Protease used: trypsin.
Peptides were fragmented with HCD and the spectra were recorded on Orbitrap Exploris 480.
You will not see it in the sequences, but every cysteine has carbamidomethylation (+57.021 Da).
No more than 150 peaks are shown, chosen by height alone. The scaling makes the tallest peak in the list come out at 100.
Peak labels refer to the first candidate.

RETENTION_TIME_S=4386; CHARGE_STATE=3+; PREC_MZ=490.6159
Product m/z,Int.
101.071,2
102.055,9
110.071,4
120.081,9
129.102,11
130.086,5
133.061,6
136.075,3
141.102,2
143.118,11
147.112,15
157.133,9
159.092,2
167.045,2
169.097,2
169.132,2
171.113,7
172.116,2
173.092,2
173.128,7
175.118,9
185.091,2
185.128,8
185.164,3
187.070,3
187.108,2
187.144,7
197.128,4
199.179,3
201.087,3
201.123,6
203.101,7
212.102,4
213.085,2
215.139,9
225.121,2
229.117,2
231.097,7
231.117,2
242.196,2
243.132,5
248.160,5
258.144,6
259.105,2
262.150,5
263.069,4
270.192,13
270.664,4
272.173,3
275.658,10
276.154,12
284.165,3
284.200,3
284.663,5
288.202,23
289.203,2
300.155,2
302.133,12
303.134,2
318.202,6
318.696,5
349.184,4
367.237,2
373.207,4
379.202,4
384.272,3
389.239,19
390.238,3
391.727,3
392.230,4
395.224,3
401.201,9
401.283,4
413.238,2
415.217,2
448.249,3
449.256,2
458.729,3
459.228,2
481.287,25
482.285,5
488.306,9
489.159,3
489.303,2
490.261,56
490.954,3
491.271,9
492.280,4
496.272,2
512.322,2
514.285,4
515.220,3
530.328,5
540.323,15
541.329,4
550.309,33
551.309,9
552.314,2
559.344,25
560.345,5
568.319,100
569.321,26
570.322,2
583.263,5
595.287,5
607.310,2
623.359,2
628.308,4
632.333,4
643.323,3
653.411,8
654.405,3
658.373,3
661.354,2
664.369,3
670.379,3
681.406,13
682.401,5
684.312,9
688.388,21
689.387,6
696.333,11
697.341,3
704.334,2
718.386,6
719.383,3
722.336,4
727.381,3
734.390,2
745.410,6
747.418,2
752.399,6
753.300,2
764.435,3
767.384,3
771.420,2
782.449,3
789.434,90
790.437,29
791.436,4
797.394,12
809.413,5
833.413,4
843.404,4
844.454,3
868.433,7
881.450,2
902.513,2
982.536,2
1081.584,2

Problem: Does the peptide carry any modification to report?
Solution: No modifications to list.

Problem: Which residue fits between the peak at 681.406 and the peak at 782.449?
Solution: gap=101.043; residue=threonine (T); residue mass=101.048

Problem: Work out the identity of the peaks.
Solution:
* 147.112 = y1
* 276.154 = y2
* 389.239 = y3
* 488.306 = y4
* 559.344 = y5
* 688.388 = y6
* 789.434 = y7
* 395.224 = y7(2+)
* 902.513 = y8
* 270.192 = b2
* 481.287 = b4
* 568.319 = b5
* 284.663 = b5(2+)
* 681.406 = b6
* 782.449 = b7
* 391.727 = b7(2+)
* 982.536 = b9
* 129.102 = y1-18
* 130.086 = y1-17
* 258.144 = y2-18
* 670.379 = y6-18
* 771.420 = y7-18
* 175.118 = b3-18(2+)
* 550.309 = b5-18
* 275.658 = b5-18(2+)
* 764.435 = b7-18
* 242.196 = a2
* 540.323 = a5
* 653.411 = a6
* 143.118 = internal AV-28
* 171.113 = internal AV
* 173.092 = internal EA-28
* 173.128 = internal SI-28
* 187.144 = internal IT-28
* 197.128 = internal IT-18
* 201.087 = internal EA
* 201.123 = internal SI
* 203.101 = internal TE-28
* 212.102 = internal PN
* 213.085 = internal TE-18
* 215.139 = internal IT
* 225.121 = internal LE-18
* 231.097 = internal TE
* 243.132 = internal LE
* 300.155 = internal EAV
* 302.133 = internal TEA
* 401.201 = internal TEAV
* 413.238 = internal EAVL
* 415.217 = internal ITEA
* 102.055 = Imm-E
* 172.116 = internal AV 13C
* 303.134 = internal TEA 13C
* 390.238 = y3 13C
* 541.329 = a5 13C
* 551.309 = b5-18 13C
* 552.314 = b5-18 13C2
* 560.345 = y5 13C
* 569.321 = b5 13C
* 570.322 = b5 13C2
* 689.387 = y6 13C
* 790.437 = y7 13C
* 791.436 = y7 13C2

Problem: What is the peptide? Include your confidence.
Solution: RIPNSITEAVLEK (prob. 99%)